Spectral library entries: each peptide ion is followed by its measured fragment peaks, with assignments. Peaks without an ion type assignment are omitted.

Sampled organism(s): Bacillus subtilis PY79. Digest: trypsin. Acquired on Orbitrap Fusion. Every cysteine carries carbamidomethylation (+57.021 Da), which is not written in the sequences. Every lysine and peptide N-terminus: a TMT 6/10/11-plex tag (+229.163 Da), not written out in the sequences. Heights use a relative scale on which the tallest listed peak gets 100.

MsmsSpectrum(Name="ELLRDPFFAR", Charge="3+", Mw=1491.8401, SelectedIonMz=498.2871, mz_array=[120.081, 158.092, 175.119, 217.134, 229.130, 230.170, 245.129, 359.213, 376.199, 392.198, 393.225, 444.303, 472.298, 540.294, 585.382, 620.321, 637.347, 724.458, 741.483, 752.375, 839.485, 856.512, 891.450, 953.564, 1072.636, 1100.630, 1134.641, 1492.852], intensity_array=[15, 6, 22, 6, 5, 8, 7, 16, 5, 5, 12, 5, 31, 14, 14, 6, 100, 6, 18, 6, 20, 58, 6, 7, 29, 25, 8, 96], annotation=["imm(F)", "y1-NH3", "y1", "internal PF-CO", "y2-NH3", "intact tag", "internal PF", "b1", "y3-NH3", "internal PFF", "y3", "a2", "b2", "y4", "b3", "y5-NH3", "y5", "b4-NH3", "b4", "y6", "b5-NH3", "b5", "y7-NH3", "b6", "a7", "b7", "y9", "precursor"])
Estimated confidence: confident

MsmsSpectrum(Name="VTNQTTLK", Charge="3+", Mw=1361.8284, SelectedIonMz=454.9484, mz_array=[101.071, 230.170, 301.244, 329.239, 376.276, 412.277, 430.287, 489.361, 516.336, 526.320, 544.331, 590.409, 644.395, 672.390, 691.457], intensity_array=[5, 86, 12, 37, 100, 21, 33, 47, 9, 9, 43, 32, 9, 15, 8], annotation=["imm(Q)", "intact tag", "a1", "b1", "y1", "b2-H2O", "b2", "y2", "a3", "b3-H2O", "b3", "y3", "a4", "b4", "y4"])
Estimated confidence: confident

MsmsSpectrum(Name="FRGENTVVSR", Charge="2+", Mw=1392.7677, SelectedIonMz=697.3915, mz_array=[158.092, 175.119, 230.170, 245.125, 377.238, 566.819, 675.379, 688.386, 702.379, 816.422, 861.444, 917.472, 934.495, 1005.570, 1016.539, 1033.564, 1104.636, 1132.630, 1393.776], intensity_array=[2, 12, 10, 2, 2, 5, 10, 5, 3, 3, 8, 7, 12, 5, 4, 15, 5, 3, 100], annotation=["y1-NH3", "y1", "intact tag", "y2-NH3", "b1", "b8++", "y6", "precursor-H2O++", "b4-NH3", "b5-NH3", "y8", "b6-NH3", "b6", "a7", "b7-NH3", "b7", "a8", "b8", "precursor"])
Estimated confidence: confident